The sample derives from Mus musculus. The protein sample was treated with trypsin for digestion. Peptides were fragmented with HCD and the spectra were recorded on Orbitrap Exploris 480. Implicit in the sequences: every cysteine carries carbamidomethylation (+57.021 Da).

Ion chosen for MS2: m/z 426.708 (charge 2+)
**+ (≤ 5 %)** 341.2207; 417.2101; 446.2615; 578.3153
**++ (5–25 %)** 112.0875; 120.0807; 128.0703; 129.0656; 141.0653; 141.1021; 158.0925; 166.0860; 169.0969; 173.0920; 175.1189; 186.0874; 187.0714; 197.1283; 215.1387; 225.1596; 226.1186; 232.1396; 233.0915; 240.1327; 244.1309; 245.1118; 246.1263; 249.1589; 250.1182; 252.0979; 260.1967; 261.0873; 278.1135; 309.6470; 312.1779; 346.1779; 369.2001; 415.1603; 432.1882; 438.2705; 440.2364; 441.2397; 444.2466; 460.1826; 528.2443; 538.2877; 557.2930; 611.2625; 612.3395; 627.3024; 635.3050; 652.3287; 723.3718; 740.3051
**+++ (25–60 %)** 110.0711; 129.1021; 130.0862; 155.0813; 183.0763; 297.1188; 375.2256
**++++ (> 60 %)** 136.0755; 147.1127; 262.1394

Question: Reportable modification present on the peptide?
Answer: Nope.

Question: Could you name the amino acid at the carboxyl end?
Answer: Lysine, K.

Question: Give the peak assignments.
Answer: 129.1021 [y1-H2O]; 130.0862 [y1-NH3]; 136.0755 [immonium Y]; 147.1127 [y1]; 158.0925 [int(AN-CO)]; 173.0920 [a2]; 183.0763 [b2-H2O]; 186.0874 [int(AN)]; 244.1309 [y2-H2O]; 245.1118 [y2-NH3]; 250.1182 [int(NY-CO)]; 262.1394 [y2]; 278.1135 [int(NY)]; 297.1188 [b3-H2O]; 375.2256 [y3]; 460.1826 [b4-H2O]; 538.2877 [y4]; 635.3050 [y5-NH3]; 652.3287 [y5]; 723.3718 [y6]

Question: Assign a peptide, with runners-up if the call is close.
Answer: EANYIDK
Estimated probability: 99%

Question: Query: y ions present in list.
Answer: y1, y2, y3, y4, y5 and y6.

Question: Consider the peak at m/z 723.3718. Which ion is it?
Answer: m/z 723.3718 is labelled y6, which refers to the last 6 residues (ANYIDK), charge 1+.

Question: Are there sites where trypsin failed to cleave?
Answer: Zero.